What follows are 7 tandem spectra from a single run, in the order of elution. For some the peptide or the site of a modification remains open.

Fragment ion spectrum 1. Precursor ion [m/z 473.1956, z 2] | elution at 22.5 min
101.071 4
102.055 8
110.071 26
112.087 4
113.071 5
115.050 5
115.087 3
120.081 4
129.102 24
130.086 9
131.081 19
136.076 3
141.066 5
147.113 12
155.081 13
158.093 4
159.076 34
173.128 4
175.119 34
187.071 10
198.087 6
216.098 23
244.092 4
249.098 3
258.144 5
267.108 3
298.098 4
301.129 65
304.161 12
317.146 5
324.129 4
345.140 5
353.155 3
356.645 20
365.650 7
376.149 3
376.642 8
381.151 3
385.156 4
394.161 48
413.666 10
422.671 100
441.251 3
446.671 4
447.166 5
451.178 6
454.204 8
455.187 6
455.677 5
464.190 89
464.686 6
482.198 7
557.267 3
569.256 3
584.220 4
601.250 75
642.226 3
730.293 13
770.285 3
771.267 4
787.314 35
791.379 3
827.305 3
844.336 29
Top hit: TGGEHC[Carbamidomethyl]ER
Confidence: 0.99
Calculated mass: 944.3770 Da
Precursor mass error: -0.4 ppm
Protein match: Laminin subunit beta-2 (Lamb2, Q61292)
Taxon: Mus musculus
Residues whose order the peaks leave open: none
Assignments:
ion	m/z
immonium E	102.055
immonium H	110.071
immonium R-NH3	112.087
int(GG)	115.050
a2	131.081
b2-H2O	141.066
y1-NH3	158.093
b2	159.076
y1	175.119
int(GE)	187.071
b3-H2O	198.087
b3	216.098
int(GGE)	244.092
int(EH-H2O)	249.098
int(EH)	267.108
int(HC[Carbamidomethyl])	298.098
y4++	301.129
y2	304.161
a4	317.146
int(GEH)	324.129
b4	345.140
y5-H2O++	356.645
y5++	365.650
int(GGEH)	381.151
y6-H2O++	385.156
y6++	394.161
y7-H2O++	413.666
y7++	422.671
y3-NH3	447.166
a5	454.204
y3	464.190
parent-NH3++	464.686
b5	482.198
y4-NH3	584.220
y4	601.250
b6	642.226
y5	730.293
y6-NH3	770.285
b7	771.267
y6	787.314
y7-NH3	827.305
y7	844.336

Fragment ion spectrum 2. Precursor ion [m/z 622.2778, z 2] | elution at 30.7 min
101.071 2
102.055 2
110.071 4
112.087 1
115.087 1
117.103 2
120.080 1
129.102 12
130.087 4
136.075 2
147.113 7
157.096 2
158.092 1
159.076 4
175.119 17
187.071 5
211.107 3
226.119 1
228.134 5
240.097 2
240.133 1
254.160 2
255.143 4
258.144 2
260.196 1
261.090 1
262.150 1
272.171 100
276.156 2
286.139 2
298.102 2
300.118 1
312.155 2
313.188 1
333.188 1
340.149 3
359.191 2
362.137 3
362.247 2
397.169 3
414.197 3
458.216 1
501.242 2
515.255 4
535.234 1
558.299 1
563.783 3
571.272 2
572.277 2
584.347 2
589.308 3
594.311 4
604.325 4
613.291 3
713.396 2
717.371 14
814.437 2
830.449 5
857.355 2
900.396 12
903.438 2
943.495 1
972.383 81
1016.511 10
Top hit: unknown

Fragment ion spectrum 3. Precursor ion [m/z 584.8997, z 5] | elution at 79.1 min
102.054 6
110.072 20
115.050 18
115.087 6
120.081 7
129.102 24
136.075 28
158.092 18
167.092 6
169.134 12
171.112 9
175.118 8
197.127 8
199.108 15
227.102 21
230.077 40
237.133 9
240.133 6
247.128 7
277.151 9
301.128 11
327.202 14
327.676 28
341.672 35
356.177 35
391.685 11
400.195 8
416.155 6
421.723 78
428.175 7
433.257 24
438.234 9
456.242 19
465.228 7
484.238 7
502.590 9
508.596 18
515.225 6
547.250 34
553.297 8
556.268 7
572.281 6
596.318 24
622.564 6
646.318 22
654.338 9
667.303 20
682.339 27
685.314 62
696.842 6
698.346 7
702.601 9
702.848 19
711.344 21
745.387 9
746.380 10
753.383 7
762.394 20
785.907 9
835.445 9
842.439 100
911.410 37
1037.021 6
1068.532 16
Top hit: LGYTHLYSSTQVSVRPLQH[Carbamidomethyl]TQYER
Confidence: 0.30
Other contenders: something else - 0.70
Assignments:
ion	m/z
immonium E	102.054
immonium H	110.072
immonium Y	136.075
y1-NH3	158.092
b2	171.112
y1	175.118
b5	572.281
y12++	785.907
y13++	835.445
y17++	1037.021

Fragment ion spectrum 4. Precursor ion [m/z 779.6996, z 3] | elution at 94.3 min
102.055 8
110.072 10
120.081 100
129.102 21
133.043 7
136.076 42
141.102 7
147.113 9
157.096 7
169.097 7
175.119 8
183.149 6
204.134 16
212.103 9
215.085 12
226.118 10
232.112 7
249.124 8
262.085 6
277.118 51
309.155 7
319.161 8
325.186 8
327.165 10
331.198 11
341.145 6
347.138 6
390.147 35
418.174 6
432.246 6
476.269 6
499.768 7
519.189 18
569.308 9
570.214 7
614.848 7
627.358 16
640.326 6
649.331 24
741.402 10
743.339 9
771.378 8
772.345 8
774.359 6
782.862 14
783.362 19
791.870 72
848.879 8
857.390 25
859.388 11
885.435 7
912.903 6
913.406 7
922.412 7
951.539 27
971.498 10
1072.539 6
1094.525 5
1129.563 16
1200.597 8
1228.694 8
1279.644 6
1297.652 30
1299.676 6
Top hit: VGTC[Carbamidomethyl]VSEGSYPAGTLSW[Oxidation]HLDGK
Confidence: 0.85
Other contenders: something else - 0.15
Calculated mass: 2336.0743 Da
Precursor mass error: +1.1 ppm
Protein match: Advanced glycosylation end product-specific receptor (Ager, Q62151)
Taxon: Mus musculus
Residues whose order the peaks leave open: V1-G2, T3-C4, V5-Y10, L15-S16
Assignments:
ion	m/z
immonium E	102.055
immonium H	110.072
a2	129.102
immonium C(cam)	133.043
immonium Y	136.076
y1	147.113
b2	157.096
y2	204.134
int(PAG)	226.118
y3	319.161
int(PAGT)	327.165
int(C[Carbamidomethyl]VS)	347.138
b4	418.174
y4	432.246
y5	569.308
y12-H2O++	640.326
y12++	649.331
y6	771.378
y8	971.498
y9	1072.539
y10	1129.563
y11	1200.597
y12-H2O	1279.644
y12	1297.652

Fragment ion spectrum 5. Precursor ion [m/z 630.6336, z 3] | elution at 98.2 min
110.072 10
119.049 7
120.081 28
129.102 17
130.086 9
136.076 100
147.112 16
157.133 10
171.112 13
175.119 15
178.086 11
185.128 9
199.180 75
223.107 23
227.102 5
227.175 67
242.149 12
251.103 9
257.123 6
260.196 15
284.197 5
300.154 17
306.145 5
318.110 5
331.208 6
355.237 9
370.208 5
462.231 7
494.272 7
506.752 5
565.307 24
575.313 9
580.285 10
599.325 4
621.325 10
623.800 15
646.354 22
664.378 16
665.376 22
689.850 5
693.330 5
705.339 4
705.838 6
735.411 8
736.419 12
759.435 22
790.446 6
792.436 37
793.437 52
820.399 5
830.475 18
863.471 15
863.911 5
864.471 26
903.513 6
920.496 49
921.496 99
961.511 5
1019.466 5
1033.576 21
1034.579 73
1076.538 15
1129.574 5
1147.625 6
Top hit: YSFDTFSHQRPC[Trioxidation]LLK
Confidence: 0.40
Other contenders: something else - 0.60
Assignments:
ion	m/z
immonium H	110.072
immonium F	120.081
y1-H2O	129.102
y1-NH3	130.086
immonium Y	136.076
y1	147.112
a2	223.107
b2	251.103
y2	260.196
y5	621.325
y13++	820.399
y14++	863.911
y9	1129.574

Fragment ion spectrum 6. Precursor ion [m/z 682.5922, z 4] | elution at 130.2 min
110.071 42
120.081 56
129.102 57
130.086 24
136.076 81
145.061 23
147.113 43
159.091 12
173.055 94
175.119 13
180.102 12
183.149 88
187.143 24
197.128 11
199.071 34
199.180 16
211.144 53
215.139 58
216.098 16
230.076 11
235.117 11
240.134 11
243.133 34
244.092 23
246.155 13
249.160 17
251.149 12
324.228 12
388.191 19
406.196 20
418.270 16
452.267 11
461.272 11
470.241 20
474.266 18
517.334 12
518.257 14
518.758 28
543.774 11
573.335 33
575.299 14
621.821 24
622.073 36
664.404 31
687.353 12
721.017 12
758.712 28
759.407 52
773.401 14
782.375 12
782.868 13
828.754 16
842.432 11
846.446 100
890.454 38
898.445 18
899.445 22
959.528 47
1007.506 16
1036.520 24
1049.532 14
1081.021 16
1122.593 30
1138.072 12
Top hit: N[Deamidated]GAPIIM[Oxidation]SFPHFYQADEKFVSAIK
Confidence: 0.90
Calculated mass: 2726.3414 Da
Precursor mass error: -0.6 ppm
Protein match: Lysosome membrane protein 2 (Scarb2, O35114)
Taxon: Mus musculus
Residues whose order the peaks leave open: N1-G2, P4-I5, S8-F9, P10-H11, F12-D16, E17-K18, S21-I23
Assignments:
ion	m/z
immonium H	110.071
immonium F	120.081
y1-H2O	129.102
y1-NH3	130.086
immonium Y	136.076
a2	145.061
y1	147.113
b2	173.055
a3	216.098
b3	244.092
int(PII)	324.228
y4	418.270
y8-H2O++	452.267
y8++	461.272
y5	517.334
y21++++	621.821
y21++++ isotope	622.073
y6	664.404
y18+++	721.017
y19+++	758.712
y13++	773.401
y21+++	828.754
y15++	890.454
y17++	1007.506
y18++	1081.021

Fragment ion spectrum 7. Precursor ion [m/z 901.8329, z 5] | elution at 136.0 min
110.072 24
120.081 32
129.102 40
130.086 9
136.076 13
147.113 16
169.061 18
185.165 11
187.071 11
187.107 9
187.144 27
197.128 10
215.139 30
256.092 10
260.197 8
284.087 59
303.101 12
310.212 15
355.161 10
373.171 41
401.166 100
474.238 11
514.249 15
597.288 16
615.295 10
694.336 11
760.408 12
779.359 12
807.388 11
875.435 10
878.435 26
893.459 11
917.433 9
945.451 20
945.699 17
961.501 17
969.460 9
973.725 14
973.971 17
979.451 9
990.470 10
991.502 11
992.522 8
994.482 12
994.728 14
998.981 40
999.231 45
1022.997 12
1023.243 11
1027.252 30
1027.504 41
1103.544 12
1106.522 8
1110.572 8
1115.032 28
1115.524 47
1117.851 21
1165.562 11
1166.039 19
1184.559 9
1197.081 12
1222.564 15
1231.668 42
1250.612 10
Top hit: [Formyl]-GTDVITLLNTVHYDSDQFKTPQEFNPEHFLDDNHSFKK
Confidence: 0.35
Other contenders: something else - 0.65
Assignments:
ion	m/z
immonium H	110.072
immonium F	120.081
y1-H2O	129.102
y1-NH3	130.086
immonium Y	136.076
y1	147.113
b2-H2O	169.061
b2	187.071
b3-H2O	284.087
int(PQE)	355.161
a4	373.171
b4	401.166
b5	514.249
b6-H2O	597.288
b6	615.295
y11++	694.336
y6	760.408
y13++	807.388
y7	875.435
y8	990.470
y9	1103.544
y18++	1115.032
y10	1250.612

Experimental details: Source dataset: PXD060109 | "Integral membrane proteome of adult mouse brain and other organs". The material is from Mus musculus. Experimental condition: genotype: wild type; material: lung; extract: integral membrane fraction (carbonate-extracted); time: adult. The protease here was trypsin.